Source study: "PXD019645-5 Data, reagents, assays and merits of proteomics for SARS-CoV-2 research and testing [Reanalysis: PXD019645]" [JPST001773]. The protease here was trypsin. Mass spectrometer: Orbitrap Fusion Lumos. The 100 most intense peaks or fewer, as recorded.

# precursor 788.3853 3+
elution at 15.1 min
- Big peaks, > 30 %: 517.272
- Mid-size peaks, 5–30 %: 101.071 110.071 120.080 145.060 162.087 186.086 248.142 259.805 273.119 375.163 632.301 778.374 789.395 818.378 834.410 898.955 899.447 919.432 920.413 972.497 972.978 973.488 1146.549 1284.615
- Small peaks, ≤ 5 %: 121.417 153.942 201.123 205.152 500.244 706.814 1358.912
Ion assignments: imm(Q) (101.071); imm(H) (110.071); imm(F) (120.080); b2 (145.060); int(GQ) (186.086); int(SI) (201.123); b3 (273.119); y5-NH3 (500.244); y5 (517.272); y6 (632.301); y7 (818.378); y16^2 (898.955); y8 (919.432); y17^2 (972.497); y10 (1146.549)
Rank 1: SGQFFLESIAHNITWDPTGSR
How sure: good
Chemical formula: C106H155N29O33; Calculated mass: 2362.1342 Da; Explained intensity: 71%; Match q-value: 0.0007; Residues whose order the peaks leave open: S1-G2, L6-H11, N12-I13, P17-R21